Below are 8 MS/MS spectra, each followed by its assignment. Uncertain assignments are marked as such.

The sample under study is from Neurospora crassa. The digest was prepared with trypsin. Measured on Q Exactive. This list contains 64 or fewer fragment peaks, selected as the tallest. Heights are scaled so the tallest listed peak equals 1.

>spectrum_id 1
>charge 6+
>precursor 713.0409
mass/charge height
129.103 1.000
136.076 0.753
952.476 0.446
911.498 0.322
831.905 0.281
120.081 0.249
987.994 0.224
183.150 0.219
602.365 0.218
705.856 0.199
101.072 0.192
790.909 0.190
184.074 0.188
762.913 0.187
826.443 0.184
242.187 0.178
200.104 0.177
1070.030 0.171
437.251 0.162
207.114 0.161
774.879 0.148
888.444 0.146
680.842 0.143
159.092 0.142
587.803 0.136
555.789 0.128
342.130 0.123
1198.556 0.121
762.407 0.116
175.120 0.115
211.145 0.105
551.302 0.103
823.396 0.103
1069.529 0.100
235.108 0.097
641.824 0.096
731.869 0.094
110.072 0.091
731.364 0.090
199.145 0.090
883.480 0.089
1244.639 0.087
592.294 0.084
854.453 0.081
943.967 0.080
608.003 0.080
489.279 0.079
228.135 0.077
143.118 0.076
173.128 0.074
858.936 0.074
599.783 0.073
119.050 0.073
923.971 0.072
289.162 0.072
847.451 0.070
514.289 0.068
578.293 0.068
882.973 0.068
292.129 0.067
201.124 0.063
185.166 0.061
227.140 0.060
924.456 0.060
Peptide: LKPISTKPSHDGYVQLGIAQYAGALNSTWWDRDLSIGGR picked at isotope +2
Estimated probability: 0.95
Intensity explained: 66%; Backbone bonds with an ion: 20 of 38; Order taken from the database: L1-K2, P3-V14, I18-Q20, W30-D31, R32-D33, S35-I36
Fragment annotation: 175.120 y(1) +R | 289.162 y(3) +GG | 489.279 y(5) +SI | 602.365 y(6) +L | 437.251 y(8)(2+) +RD | 587.803 y(10)(2+) +WD | 680.842 y(11)(2+) +W | 731.364 y(12)(2+) +T | 774.879 y(13)(2+) +S | 831.905 y(14)(2+) +N | 888.444 y(15)(2+) +L | 923.971 y(16)(2+) +A | 952.476 y(17)(2+) +G | 987.994 y(18)(2+) +A | 1069.529 y(19)(2+) +Y | 242.187 b(2) +LK | 762.407 b(14)(2+) | 826.443 b(15)(2+) +Q | 551.302 b(15)(3+) | 882.973 b(16)(2+) +L | 911.498 b(17)(2+) +G | 608.003 b(17)(3+) | 823.396 y(14)-NH3(2+) | 943.967 y(17)-NH3(2+) | 173.128 internal IS-CO | 183.150 internal PI-CO | 200.104 internal AQ | 201.124 internal IS | 207.114 internal YA-CO | 211.145 internal PI | 228.135 internal VQ | 235.108 internal YA | 292.129 internal QY | 101.072 immonium Q | 110.072 immonium H | 136.076 immonium Y | 159.092 immonium W | 731.869 y(12)(2+) iso1 | 762.913 b(14)(2+) iso1 | 883.480 b(16)(2+) iso1 | 1070.030 y(19)(2+) iso1

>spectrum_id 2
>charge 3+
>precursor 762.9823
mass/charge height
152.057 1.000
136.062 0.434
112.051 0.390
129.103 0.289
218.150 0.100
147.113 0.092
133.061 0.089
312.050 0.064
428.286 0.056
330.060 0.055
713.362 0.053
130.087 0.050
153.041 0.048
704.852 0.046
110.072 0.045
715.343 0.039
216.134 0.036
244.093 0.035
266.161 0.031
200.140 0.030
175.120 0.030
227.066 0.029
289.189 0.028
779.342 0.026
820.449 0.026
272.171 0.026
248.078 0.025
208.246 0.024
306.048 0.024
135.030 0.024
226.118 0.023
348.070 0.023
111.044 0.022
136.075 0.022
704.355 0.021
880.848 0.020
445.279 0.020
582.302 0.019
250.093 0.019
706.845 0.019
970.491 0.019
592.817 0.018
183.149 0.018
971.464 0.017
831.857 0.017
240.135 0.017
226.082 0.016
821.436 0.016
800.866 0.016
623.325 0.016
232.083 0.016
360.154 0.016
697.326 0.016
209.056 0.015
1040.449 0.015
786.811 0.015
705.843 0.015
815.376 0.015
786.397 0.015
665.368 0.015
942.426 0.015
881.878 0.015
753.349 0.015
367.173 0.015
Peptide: SKTQHKQPDS(ph)DS(ph)DDEPIAK picked at isotope +1
Estimated probability: 0.75
Fragment annotation: 147.113 y(1) +K | 218.150 y(2) +A | 428.286 y(4) +PI | 216.134 b(2) +SK | 582.302 b(5) +TQH | 129.103 y(1)-H2O | 130.087 y(1)-NH3 | 200.140 y(2)-H2O | 820.449 b(7)-H2O | 821.436 b(7)-NH3 | 880.848 b(15)-H3PO4(2+) | 289.189 a(3) | 110.072 immonium H

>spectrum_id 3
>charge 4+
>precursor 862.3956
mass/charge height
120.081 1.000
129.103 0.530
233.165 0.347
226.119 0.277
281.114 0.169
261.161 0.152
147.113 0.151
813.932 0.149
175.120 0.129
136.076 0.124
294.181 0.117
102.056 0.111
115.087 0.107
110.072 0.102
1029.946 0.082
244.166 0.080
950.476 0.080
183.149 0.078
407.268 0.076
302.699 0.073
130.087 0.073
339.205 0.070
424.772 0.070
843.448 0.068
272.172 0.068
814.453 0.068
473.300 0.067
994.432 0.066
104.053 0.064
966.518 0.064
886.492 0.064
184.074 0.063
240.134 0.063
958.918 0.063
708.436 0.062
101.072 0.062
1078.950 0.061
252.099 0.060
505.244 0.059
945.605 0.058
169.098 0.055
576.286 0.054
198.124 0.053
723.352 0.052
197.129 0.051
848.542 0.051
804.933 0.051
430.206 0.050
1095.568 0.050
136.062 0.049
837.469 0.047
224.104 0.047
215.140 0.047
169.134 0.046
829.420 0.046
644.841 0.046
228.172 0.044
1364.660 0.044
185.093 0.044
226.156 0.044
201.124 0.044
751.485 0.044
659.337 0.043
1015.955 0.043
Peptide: ARSDS(ph)DVADRNQGGSTGMEAAPQLGGLFAGGM(ox)PK picked at isotope +2
Estimated probability: 0.45
Not ruled out: ARSDSDVADRNQGGS(ph)TGMEAAPQLGGLFAGGM(ox)PK picked at isotope +2 - 0.25; ARSDSDVADRNQGGST(ph)GMEAAPQLGGLFAGGM(ox)PK picked at isotope +2 - 0.15
The doubt is over which residue is modified.
Fragment annotation (first sequence): 147.113 y(1) +K | 244.166 y(2) +P | 505.244 y(5) +GGM(ox) | 576.286 y(6) +A | 723.352 y(7) +F | 950.476 y(10) +GGL | 644.841 y(13)(2+) +PQL | 430.206 b(4) | 129.103 y(1)-H2O | 130.087 y(1)-NH3 | 226.156 y(2)-H2O | 958.918 b(19)-H3PO4(2+) | 994.432 b(20)-H3PO4(2+) | 1029.946 b(21)-H3PO4(2+) | 240.134 internal AAP | 339.205 internal PQL | 101.072 immonium Q | 102.056 immonium E | 104.053 immonium M | 120.081 immonium F

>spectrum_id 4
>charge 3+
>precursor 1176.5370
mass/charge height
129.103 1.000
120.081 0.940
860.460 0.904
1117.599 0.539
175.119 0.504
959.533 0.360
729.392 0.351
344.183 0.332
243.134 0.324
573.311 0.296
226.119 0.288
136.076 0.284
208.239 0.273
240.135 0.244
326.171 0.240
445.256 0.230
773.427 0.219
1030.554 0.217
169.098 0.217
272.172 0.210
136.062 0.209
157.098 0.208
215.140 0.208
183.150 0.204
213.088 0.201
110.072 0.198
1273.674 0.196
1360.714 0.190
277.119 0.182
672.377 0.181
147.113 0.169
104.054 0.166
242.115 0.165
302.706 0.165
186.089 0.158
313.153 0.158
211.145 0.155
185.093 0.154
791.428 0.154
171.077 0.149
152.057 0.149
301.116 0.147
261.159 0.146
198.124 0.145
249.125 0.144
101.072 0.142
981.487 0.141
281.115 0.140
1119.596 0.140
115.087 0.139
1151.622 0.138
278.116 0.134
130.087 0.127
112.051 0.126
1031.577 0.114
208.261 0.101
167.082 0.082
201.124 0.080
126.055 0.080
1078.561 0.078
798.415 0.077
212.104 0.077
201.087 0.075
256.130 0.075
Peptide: FEKLEEEYNADMDDLGS(ph)VSGVSAVSTVQGNVR picked at isotope +2
Estimated probability: 0.40
Not ruled out: FEKLEEEY(ph)NADMDDLGSVSGVSAVSTVQGNVR picked at isotope +2 - 0.40
The doubt is over which residue is modified.
Fragment annotation (first sequence): 175.119 y(1) +R | 445.256 y(4) +GNV | 573.311 y(5) +Q | 672.377 y(6) +V | 773.427 y(7) +T | 860.460 y(8) +S | 959.533 y(9) +V | 1030.554 y(10) +A | 1117.599 y(11) +S | 1273.674 y(13) +GV | 1360.714 y(14) +S | 277.119 b(2) +FE | 249.125 a(2) | 301.116 internal NAD | 101.072 immonium Q | 104.054 immonium M | 120.081 immonium F | 136.076 immonium Y

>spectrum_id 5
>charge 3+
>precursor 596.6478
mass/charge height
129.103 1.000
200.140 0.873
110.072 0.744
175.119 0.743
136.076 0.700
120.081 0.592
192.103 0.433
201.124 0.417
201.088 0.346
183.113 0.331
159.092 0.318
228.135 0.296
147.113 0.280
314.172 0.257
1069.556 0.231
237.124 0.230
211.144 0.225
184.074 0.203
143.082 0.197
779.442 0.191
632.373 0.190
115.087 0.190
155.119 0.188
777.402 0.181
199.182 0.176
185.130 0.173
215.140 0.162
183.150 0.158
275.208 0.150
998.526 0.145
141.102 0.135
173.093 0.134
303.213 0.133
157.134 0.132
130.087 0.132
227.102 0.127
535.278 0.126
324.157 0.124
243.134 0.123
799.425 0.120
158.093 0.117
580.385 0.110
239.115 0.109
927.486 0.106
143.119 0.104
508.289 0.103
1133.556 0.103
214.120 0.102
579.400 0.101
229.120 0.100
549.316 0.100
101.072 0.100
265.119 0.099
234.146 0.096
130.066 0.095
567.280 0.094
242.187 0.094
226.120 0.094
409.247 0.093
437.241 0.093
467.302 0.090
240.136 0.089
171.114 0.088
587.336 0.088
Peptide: NLAELIAAQM(ox)EFHKR picked at isotope +1
Estimated probability: 0.35
Fragment annotation: 175.119 y(1) +R | 303.213 y(2) +K | 587.336 y(4) +FH | 1133.556 y(9) | 567.280 y(9)(2+) | 228.135 b(2) +NL | 158.093 y(1)-NH3 | 799.425 y(6)-CH4SO | 927.486 y(7)-CH4SO | 1069.556 y(9)-CH4SO | 535.278 y(9)-CH4SO(2+) | 779.442 b(8)-NH3 | 200.140 a(2) | 314.172 internal LAE | 101.072 immonium Q | 110.072 immonium H | 120.081 immonium F

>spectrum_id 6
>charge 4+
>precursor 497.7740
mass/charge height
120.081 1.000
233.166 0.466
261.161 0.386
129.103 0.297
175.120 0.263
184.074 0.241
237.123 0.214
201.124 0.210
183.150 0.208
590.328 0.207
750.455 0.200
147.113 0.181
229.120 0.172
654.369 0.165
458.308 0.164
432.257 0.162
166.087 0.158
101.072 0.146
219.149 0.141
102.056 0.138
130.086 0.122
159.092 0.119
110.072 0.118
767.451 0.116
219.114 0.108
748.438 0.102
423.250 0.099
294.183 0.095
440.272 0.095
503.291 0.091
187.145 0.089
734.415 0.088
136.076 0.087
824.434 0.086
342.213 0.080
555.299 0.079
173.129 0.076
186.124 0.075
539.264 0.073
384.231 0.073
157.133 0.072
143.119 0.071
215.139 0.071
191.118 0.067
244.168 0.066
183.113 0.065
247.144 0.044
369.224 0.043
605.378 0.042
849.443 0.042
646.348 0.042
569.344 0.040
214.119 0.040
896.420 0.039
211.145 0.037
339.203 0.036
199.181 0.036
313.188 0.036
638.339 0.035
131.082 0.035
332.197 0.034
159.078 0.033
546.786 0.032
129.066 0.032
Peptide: KVNVQPIQAIEEVNMFK picked at isotope +1
Estimated probability: 0.90
Intensity explained: 29%; Backbone bonds with an ion: 7 of 16; Order taken from the database: K1-N3, V4-Q5, P6-I10, N14-M15
Fragment annotation: 147.113 y(1) +K | 294.183 y(2) +F | 539.264 y(4) +NM | 638.339 y(5) +V | 896.420 y(7) +EE | 342.213 b(3) +KVN | 569.344 b(5) +VQ | 129.103 y(1)-H2O | 130.086 y(1)-NH3 | 211.145 b(2)-NH3 | 313.188 internal VNV | 339.203 internal QPI | 101.072 immonium Q | 102.056 immonium E | 120.081 immonium F

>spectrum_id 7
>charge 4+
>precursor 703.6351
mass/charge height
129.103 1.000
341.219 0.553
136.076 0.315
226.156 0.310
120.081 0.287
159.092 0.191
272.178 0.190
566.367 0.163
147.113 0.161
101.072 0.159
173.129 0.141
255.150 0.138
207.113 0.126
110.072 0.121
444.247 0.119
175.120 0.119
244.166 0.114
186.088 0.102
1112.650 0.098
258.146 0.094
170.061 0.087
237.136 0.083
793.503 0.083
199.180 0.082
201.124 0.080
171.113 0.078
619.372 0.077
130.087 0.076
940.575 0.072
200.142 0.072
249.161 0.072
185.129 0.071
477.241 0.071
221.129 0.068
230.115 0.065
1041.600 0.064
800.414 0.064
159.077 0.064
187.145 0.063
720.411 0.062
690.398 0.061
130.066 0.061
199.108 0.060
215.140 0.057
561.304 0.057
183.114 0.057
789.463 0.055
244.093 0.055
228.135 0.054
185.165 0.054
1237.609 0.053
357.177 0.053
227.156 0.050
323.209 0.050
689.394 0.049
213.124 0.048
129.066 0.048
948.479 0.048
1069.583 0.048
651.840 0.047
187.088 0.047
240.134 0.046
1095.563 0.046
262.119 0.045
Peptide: AYKPTPIKESDALGQVATFNLPKPPK picked at isotope +1
Estimated probability: 0.65
Not ruled out: AYKPTPIKESDALGQ(deam)VATFNLPKPPK - 0.25
The extra dalton could be deamidation or an isotope peak.
Fragment annotation (first sequence): 147.113 y(1) +K | 244.166 y(2) +P | 341.219 y(3) +P | 171.113 y(3)(2+) | 566.367 y(5) +PK | 227.156 y(6)(3+) +L | 1112.650 y(10) | 561.304 b(5) | 129.103 y(1)-H2O | 130.087 y(1)-NH3 | 226.156 y(2)-H2O | 323.209 y(3)-H2O | 207.113 a(2) | 357.177 internal DALG | 101.072 immonium Q | 120.081 immonium F | 136.076 immonium Y

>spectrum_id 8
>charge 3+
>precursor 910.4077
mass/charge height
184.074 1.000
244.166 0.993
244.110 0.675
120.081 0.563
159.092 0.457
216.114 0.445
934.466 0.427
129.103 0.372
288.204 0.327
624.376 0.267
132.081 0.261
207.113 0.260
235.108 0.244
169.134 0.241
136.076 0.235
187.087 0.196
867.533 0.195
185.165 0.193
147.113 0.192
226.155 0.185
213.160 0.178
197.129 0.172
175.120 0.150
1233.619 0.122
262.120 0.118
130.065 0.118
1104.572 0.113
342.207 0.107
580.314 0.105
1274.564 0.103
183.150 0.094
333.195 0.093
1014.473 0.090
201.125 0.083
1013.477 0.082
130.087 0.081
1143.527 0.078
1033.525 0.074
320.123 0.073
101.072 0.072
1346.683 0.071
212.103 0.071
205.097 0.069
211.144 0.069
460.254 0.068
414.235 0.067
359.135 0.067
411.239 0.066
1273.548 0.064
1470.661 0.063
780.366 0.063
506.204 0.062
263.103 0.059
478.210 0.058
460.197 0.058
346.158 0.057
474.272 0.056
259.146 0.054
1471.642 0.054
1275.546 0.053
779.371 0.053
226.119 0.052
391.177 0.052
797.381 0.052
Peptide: GWFDGWFGNSSSSDESDPLGKLDPK picked at isotope +1
Estimated probability: 0.65
Not ruled out: GWFDGWFGN(deam)SSSSDESDPLGKLDPK - 0.25
The extra dalton could be deamidation or an isotope peak.
Fragment annotation (first sequence): 147.113 y(1) +K | 244.166 y(2) +P | 867.533 y(8) | 244.110 b(2) +GW | 391.177 b(3) +F | 506.204 b(4) +D | 129.103 y(1)-H2O | 130.087 y(1)-NH3 | 226.155 y(2)-H2O | 779.371 y(15)-NH3(2+) | 216.114 a(2) | 478.210 a(4) | 320.123 internal FDG | 359.135 internal DGW | 414.235 internal GKLD | 624.376 internal PLGKLD | 120.081 immonium F | 159.092 immonium W